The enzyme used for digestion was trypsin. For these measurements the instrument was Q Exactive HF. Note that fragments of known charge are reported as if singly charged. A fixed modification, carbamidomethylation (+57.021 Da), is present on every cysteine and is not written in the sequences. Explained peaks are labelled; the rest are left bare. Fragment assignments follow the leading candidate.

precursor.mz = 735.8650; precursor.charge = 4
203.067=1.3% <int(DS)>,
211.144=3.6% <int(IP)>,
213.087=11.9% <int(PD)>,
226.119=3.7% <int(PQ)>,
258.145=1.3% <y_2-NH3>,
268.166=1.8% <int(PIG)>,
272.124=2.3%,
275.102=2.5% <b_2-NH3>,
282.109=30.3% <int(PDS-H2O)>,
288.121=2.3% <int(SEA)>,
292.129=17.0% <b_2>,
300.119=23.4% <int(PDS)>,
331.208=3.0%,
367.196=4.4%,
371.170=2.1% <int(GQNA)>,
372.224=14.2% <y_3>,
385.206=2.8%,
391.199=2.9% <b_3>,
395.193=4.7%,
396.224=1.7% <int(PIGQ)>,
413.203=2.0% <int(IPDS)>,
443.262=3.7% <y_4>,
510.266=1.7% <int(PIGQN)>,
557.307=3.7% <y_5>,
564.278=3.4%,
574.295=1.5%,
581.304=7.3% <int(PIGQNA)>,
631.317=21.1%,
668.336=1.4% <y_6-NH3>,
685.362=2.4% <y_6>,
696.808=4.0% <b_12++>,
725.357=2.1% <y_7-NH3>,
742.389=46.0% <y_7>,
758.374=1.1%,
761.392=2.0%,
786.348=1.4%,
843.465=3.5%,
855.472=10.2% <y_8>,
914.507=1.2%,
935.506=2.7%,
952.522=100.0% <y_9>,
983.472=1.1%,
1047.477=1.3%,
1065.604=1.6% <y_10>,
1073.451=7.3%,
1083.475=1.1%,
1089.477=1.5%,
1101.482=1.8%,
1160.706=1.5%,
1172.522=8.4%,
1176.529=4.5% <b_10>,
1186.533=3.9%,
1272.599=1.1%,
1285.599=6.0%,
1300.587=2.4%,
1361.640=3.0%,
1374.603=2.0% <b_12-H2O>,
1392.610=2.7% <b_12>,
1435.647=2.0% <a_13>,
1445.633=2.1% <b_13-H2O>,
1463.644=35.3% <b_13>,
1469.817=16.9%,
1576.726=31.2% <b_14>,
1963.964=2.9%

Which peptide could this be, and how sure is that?
YQVGFDSHLESEAIPDSLPIGQNAPQK
Confidence: firm, 99%

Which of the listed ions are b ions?
b2, b3, b10, b12, b13 and b14.